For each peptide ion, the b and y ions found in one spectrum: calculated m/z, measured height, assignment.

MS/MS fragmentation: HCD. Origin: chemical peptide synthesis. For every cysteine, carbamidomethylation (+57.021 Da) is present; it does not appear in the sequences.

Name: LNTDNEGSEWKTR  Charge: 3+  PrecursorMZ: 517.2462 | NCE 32
175.119|300 "y1"
228.134|611 "b2"
276.167|513 "y2"
295.674|120 "y4^2"
329.182|46 "b3"
403.711|81 "y6^2"
404.262|383 "y3"
432.222|327 "y7^2"
444.209|25 "b4"
496.743|230 "y8^2"
553.765|668 "y9^2"
590.341|555 "y4"
611.278|579 "y10^2"
661.802|962 "y11^2"
687.294|33 "b6"
718.824|548 "y12^2"
806.416|268 "y6"
863.437|1000 "y7"
992.480|334 "y8"
1106.522|216 "y9"
1221.549|157 "y10"

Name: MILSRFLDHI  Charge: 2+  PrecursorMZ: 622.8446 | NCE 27
132.102|123 "y1"
245.132|342 "b2"
269.161|366 "y2"
384.188|106 "y3"
500.782|97 "y8^2"
557.297|1000 "b9^2"
861.502|252 "b7"
887.473|244 "y7"
976.528|986 "b8"
1000.557|578 "y8"

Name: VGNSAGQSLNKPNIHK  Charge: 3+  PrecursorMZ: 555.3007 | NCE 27
147.113|25 "y1"
157.097|157 "b2"
271.140|82 "b3"
284.172|37 "y2"
304.679|4 "y5^2"
358.172|51 "b4"
368.727|6 "y6^2"
397.256|3 "y3"
425.748|9 "y7^2"
429.209|25 "b5"
482.290|11 "y8^2"
525.806|52 "y9^2"
589.836|31 "y10^2"
608.352|73 "y5"
614.289|4 "b7"
618.346|411 "y11^2"
634.323|3 "b13^2"
653.865|400 "y12^2"
690.865|7 "b14^2"
697.381|413 "y13^2"
736.446|15 "y6"
754.402|465 "y14^2"
759.395|15 "b15^2"
782.913|1000 "y15^2"
850.489|23 "y7"
963.573|9 "y8"
1050.605|16 "y9"
1178.664|3 "y10"
1235.686|4 "y11"

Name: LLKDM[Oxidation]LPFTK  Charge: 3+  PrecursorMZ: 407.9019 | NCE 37
147.113|447 "y1"
227.175|58 "b2"
235.652|10 "b4^2"
246.644|89 "y4^2"
248.160|877 "y2"
355.270|17 "b3"
395.229|346 "y3"
470.297|126 "b4"
492.282|1000 "y4"
498.265|103 "y8^2"
554.807|11 "y9^2"
605.366|104 "y5"
617.333|140 "b5"
730.417|10 "b6"
752.401|50 "y6"
867.428|156 "y7"
995.523|22 "y8"

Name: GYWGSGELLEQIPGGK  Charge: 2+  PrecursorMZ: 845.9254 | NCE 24
147.113|7 "y1"
204.134|15 "y2"
221.092|14 "b2"
261.156|42 "y3"
358.208|1000 "y4"
407.171|60 "b3"
464.193|54 "b4"
471.293|101 "y5"
551.225|45 "b5"
599.351|68 "y6"
608.246|20 "b6"
642.843|13 "y13^2"
728.394|177 "y7"
735.883|328 "y14^2"
737.289|42 "b7"
817.415|6 "y15^2"
841.478|163 "y8"
850.373|75 "b8"
954.562|119 "y9"
963.457|64 "b9"
1083.604|39 "y10"
1092.500|34 "b10"
1140.626|129 "y11"
1220.558|77 "b11"
1227.658|95 "y12"
1284.679|210 "y13"
1333.642|211 "b12"
1430.695|5 "b13"
1470.759|14 "y14"

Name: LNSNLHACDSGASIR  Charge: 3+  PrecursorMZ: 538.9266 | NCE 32
175.119|135 "y1"
228.134|238 "b2"
288.203|36 "y2"
315.166|32 "b3"
375.235|148 "y3"
429.209|62 "b4"
446.272|73 "y4"
503.294|296 "y5"
537.243|610 "y10^2"
585.254|70 "b11^2"
590.326|431 "y6"
593.785|713 "y11^2"
650.807|177 "y12^2"
679.352|27 "b6"
694.323|1000 "y13^2"
705.353|239 "y7"
751.344|980 "y14^2"
865.383|408 "y8"
936.420|668 "y9"
1025.447|15 "b9"
1073.479|283 "y10"
1186.563|43 "y11"